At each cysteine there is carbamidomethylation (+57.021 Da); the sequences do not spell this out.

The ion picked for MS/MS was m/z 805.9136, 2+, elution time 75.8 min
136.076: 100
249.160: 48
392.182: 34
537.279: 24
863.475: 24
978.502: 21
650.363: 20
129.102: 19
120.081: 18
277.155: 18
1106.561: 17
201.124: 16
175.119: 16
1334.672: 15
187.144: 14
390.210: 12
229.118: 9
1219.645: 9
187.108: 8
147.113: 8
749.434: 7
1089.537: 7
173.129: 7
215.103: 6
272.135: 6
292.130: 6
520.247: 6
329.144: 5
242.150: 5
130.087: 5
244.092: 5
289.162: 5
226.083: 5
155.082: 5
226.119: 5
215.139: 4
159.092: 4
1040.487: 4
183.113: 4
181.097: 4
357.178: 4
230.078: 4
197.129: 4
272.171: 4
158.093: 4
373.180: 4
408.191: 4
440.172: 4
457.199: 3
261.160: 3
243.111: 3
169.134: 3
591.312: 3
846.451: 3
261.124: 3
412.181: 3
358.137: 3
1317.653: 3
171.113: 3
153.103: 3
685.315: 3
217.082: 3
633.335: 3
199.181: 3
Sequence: YLDLQDNVIFTNR
Chance of being right: 99%
Also possible: n/a
Chemical formula: C72H111N19O23
Calculated mass: 1609.8100 Da
Precursor error: +1.6 ppm
Organism: Treponema denticola
Observed mass: 1609.813 Da
Order not fixed by the main ion series: Y1-L2
Peak labels: 120.081 [imm. F] | 136.076 [imm. Y] | 158.093 [y1-NH3] | 175.119 [y1] | 201.124 [internal LD-CO] | 229.118 [internal LD] | 230.078 [internal DN] | 242.150 [internal LQ] | 244.092 [internal QD] | 249.160 [a2] | 261.160 [internal IF] | 272.135 [y2-NH3] | 277.155 [b2] | 289.162 [y2] | 329.144 [internal DNV] | 357.178 [internal DLQ] | 358.137 [internal QDN] | 373.180 [y3-NH3] | 390.210 [y3] | 392.182 [b3] | 520.247 [y4-NH3] | 537.279 [y4] | 650.363 [y5] | 749.434 [y6] | 846.451 [y7-NH3] | 863.475 [y7] | 978.502 [y8] | 1089.537 [y9-NH3] | 1106.561 [y9] | 1219.645 [y10] | 1317.653 [y11-NH3] | 1334.672 [y11]

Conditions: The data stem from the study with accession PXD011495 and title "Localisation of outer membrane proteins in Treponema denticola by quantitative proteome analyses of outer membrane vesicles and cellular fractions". The analysed material came from Treponema denticola ATCC 35405. Conditions of this sample: strain: ATCC 35405. The peptides result from digestion with trypsin. The instrument was Q Exactive, and the fragmentation method was HCD.